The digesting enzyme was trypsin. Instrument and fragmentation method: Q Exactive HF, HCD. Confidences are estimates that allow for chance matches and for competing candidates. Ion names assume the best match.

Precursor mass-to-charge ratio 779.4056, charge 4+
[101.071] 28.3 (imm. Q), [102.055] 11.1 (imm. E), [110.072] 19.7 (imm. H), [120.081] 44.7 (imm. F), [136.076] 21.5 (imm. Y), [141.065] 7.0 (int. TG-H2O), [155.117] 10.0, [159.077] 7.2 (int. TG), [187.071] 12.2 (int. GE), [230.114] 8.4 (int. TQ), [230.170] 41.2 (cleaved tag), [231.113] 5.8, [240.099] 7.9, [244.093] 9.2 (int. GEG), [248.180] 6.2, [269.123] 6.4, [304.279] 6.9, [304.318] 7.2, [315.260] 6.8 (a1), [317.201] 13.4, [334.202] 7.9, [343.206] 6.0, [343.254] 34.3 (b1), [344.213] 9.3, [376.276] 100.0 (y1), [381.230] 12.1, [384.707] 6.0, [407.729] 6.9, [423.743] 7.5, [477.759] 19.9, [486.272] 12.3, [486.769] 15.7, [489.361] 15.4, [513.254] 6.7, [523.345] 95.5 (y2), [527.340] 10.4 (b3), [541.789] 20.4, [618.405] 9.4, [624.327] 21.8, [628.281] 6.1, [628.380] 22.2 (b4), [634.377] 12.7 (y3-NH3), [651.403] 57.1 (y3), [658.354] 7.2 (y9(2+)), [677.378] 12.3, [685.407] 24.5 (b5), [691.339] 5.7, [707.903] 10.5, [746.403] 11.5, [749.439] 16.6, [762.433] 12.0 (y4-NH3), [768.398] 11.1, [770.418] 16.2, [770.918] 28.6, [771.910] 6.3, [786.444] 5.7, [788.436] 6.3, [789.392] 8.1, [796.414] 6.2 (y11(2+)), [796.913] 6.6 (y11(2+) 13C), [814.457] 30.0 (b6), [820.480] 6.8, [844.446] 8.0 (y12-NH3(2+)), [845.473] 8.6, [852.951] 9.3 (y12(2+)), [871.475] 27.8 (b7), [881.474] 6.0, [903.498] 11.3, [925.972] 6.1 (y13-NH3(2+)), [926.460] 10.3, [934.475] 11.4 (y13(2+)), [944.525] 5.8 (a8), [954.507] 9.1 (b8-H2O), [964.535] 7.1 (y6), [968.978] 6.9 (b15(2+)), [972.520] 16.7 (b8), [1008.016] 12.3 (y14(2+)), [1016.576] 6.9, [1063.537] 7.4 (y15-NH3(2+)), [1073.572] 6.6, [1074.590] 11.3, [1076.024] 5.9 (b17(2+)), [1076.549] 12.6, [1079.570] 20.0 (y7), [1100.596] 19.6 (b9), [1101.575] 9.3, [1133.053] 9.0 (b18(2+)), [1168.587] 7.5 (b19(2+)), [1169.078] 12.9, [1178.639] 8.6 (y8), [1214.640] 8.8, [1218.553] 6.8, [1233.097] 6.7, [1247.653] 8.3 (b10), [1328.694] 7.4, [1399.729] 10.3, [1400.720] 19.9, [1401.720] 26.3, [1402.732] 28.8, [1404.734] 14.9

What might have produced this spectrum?
[+229.1629]-LPSTGEGTQFYLFEHVDNAQQFK[+229.1629]
Estimated probability: 99%

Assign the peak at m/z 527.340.
m/z 527.340: b3, the first 3 residues (LPS), charge 1+.